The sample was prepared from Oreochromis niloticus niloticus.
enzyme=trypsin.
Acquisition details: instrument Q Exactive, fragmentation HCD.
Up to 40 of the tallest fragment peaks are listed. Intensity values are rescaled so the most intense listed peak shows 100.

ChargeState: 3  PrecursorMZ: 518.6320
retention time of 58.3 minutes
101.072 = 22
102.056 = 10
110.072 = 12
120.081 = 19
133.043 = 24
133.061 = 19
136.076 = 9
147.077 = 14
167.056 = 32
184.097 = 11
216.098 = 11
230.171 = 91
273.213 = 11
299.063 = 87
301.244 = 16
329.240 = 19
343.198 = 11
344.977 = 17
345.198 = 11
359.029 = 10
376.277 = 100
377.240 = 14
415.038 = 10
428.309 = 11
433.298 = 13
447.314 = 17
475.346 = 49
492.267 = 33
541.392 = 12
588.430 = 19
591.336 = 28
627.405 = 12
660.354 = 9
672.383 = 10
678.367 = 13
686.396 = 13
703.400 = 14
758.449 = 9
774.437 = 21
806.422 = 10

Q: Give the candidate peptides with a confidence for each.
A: [TMT6plex]-DFVSQC[Carbamidomethyl]LVK[TMT6plex]
Estimated confidence: confident

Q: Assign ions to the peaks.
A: imm Q (101.072) | imm F (120.081) | imm C(cam) (133.043) | tag ion (230.171) | b1+ (345.198) | y1+ (376.277) | y2+ (475.346) | b2+ (492.267) | y3+ (588.430) | b3+ (591.336) | b4-H2O+ (660.354) | b4+ (678.367) | b5+ (806.422)

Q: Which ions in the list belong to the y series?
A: y1, y2 and y3.

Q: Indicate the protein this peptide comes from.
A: non-specific serine/threonine protein kinase (LOC100695319, I3JCW2), residues 263 to 271.

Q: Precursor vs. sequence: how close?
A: Expected m/z 518.6302; deviation +3.4 ppm.

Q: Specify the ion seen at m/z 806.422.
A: At m/z 806.422: b5+, corresponding to the first 5 residues (DFVSQ), charge 1+.